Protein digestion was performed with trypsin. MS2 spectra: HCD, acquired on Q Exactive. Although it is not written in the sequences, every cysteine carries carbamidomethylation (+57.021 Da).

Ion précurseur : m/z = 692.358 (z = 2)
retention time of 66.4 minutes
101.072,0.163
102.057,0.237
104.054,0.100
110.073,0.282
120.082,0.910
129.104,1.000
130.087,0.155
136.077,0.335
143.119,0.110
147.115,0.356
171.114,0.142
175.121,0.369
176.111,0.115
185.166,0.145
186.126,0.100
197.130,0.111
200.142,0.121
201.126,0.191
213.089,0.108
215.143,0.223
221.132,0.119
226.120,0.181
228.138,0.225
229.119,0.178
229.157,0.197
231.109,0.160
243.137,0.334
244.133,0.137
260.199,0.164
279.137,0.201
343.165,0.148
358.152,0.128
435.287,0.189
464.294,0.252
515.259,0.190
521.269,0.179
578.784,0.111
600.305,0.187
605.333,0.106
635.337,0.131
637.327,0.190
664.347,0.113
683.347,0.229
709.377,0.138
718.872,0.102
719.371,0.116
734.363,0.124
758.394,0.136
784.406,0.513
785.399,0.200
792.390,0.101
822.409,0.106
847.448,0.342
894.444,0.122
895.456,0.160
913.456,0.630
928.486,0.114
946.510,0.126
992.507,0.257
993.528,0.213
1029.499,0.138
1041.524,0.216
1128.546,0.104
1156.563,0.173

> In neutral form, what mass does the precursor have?
(m/z − 1.00728) × 2 = 1382.701 Da.

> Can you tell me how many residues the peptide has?
Peptide length = 12 residues.

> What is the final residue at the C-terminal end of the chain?
R = arginine.

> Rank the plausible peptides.
GGLDKEFSDIFR (99%)

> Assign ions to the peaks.
120.082 = imm(F), 913.456 = y7+, 784.406 = y6+, 175.121 = y1+, 102.057 = imm(E), 683.347 = precursor-H2O++, 228.138 = b3+, 1041.524 = y8+, 637.327 = y5+, 600.305 = b6+, 521.269 = y8++, 1156.563 = y9+, 895.456 = y7-H2O+, 343.165 = b4+, 635.337 = y10++, 200.142 = a3+, 578.784 = y9++

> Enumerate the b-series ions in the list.
b3, b4 and b6.

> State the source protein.
Vesicle-fusing ATPase (NSF, P46459), residues 221 to 232.

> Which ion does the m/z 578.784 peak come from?
The ion at m/z 578.784 is y9++, corresponding to the last 9 residues (DKEFSDIFR), charge 2+.

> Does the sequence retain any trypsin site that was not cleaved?
1, C-terminal to K5.